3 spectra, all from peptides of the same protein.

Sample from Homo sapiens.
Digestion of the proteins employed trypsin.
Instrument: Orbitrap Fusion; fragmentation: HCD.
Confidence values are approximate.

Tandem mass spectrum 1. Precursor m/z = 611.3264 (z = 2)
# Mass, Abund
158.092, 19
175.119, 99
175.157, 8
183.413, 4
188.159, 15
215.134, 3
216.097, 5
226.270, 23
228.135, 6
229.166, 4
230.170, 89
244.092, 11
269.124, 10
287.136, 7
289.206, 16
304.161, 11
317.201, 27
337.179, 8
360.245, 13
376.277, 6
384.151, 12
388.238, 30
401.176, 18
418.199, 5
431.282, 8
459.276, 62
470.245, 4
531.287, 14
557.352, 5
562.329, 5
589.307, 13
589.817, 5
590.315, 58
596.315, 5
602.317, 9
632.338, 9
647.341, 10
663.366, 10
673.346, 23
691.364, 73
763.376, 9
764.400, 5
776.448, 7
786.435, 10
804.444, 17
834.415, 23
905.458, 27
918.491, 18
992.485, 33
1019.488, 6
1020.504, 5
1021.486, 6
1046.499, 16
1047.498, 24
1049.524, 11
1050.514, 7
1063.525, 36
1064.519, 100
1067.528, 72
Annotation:
175.119: y1 +R
304.161: y2 +E
531.287: y4 +LN
632.338: y5 +T
763.376: y6 +M
834.415: y7 +A
905.458: y8 +A
317.201: b1 +(+229.16)-S
388.238: b2 +A
459.276: b3 +A
590.315: b4 +M
691.364: b5 +T
804.444: b6 +L
918.491: b7 +N
158.092: y1-NH3
287.136: y2-NH3
401.176: y3-NH3
786.435: b6-H2O
289.206: a1
360.245: a2
431.282: a3
663.366: a5
776.448: a6
602.317: prec-H2O++
216.097: internal NE-CO
228.135: internal LN
244.092: internal NE
230.170: intact tag
Interpretation: (+229.16)-SAAMTLNER (99%)

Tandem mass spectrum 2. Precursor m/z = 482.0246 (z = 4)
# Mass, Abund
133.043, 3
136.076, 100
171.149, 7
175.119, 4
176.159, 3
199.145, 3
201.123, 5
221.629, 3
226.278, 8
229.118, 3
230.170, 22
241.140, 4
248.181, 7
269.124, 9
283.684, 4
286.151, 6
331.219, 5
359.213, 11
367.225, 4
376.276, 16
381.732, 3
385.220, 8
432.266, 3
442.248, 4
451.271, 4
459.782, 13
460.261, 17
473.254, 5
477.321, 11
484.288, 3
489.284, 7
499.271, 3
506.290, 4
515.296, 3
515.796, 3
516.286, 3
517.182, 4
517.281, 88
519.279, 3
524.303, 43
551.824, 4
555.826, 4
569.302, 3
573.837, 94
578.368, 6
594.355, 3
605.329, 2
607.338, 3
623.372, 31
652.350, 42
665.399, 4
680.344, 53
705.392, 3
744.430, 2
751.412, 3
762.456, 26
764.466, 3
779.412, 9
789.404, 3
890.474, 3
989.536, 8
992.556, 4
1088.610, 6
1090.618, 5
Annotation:
376.276: y1 +K(+229.16)
477.321: y2 +T
578.368: y3 +T
665.399: y4 +S
762.456: y5 +P
381.732: y5++
459.782: y6++ +R
524.303: y7++ +E
573.837: y8++ +V
623.372: y9++ +V
359.213: b1 +(+229.16)-E
460.261: b2 +T
517.281: b3 +G
680.344: b4 +Y
779.412: b5 +V
451.271: y6-NH3++
515.296: y7-H2O++
442.248: b2-H2O
499.271: b3-H2O
331.219: a1
432.266: a2
652.350: a4
171.149: internal VV-CO
199.145: internal VV
201.123: internal VE-CO
229.118: internal VE
286.151: internal ER
385.220: internal VER
484.288: internal VVER
136.076: Y immonium
230.170: intact tag
515.796: y7-H2O++ 13C
Interpretation: (+229.16)-ETGYVVERPSTTK(+229.16) (99%)

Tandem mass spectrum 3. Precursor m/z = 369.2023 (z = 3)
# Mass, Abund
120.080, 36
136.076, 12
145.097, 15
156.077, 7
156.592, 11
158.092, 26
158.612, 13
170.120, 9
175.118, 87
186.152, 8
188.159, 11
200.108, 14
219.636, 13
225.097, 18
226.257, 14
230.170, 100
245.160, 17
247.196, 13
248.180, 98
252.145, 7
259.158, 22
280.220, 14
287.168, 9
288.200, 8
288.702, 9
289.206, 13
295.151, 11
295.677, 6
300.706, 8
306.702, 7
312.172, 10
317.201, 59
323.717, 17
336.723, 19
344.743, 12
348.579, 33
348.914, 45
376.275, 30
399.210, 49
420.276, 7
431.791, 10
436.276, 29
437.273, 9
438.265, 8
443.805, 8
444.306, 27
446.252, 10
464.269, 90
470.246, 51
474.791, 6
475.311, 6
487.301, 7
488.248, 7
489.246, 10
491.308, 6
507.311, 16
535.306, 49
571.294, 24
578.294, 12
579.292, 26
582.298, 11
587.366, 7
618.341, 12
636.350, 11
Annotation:
175.118: y1 +R
156.592: y2++ +H
399.210: y3 +S
200.108: y3++
470.246: y4 +A
571.294: y5 +T
317.201: b1 +(+229.16)-S
464.269: b2 +F
535.306: b3 +A
636.350: b4 +T
158.092: y1-NH3
295.151: y2-NH3
618.341: b4-H2O
289.206: a1
436.276: a2
507.311: a3
225.097: internal SH
120.080: F immonium
230.170: intact tag
Interpretation: (+229.16)-SFATASHR (99%)

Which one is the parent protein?
Bcl-2-associated transcription factor 1 (BCLAF1, Q9NYF8).

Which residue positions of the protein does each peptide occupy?
SFATASHR (422-429), ETGYVVERPSTTK (463-475), SAAMTLNER (623-631).

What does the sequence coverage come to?
The sequence coverage is 30 of 920 residues, equal to 3%.